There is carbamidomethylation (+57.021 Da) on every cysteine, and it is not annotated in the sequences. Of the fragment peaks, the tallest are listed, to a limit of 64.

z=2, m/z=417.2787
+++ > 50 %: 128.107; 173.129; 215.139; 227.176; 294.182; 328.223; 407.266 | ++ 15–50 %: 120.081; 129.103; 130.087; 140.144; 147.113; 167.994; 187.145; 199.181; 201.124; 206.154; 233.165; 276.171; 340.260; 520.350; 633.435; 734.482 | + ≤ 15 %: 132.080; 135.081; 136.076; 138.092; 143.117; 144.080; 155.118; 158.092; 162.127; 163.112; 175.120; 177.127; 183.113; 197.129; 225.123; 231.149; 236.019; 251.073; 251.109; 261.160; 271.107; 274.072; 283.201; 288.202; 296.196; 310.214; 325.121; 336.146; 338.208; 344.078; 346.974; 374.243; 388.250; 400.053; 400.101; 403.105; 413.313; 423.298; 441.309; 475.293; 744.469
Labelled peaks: 147.113 y1, 294.182 y2, 407.266 y3, 520.350 y4, 633.435 y5, 734.482 y6, 201.124 b2, 129.103 y1-H2O, 130.087 y1-NH3, 276.171 y2-H2O, 183.113 b2-H2O, 296.196 b3-H2O, 173.129 a2, 187.145 internal TL-CO, 197.129 internal TL-H2O, 199.181 internal LL-CO, 215.139 internal TL, 227.176 internal LL, 233.165 internal LF-CO, 261.160 internal LF, 310.214 internal TLL-H2O, 328.223 internal TLL, 340.260 internal LLL, 374.243 internal LLF, 441.309 internal TLLL, 120.081 imm F
Assignment: VTLLLFK
Match confidence: weak, 50%
Could also be: VTLIIFK (weak, 50%)
These differ only by I and L, which have the same mass.
Measured neutral mass: 832.543 Da

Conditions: The sample is from Homo sapiens. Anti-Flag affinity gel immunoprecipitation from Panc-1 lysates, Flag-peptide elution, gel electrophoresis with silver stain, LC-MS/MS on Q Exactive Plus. Protein digestion was performed with trypsin. The fragmentation method was HCD, and the measurements were made on Q Exactive Plus.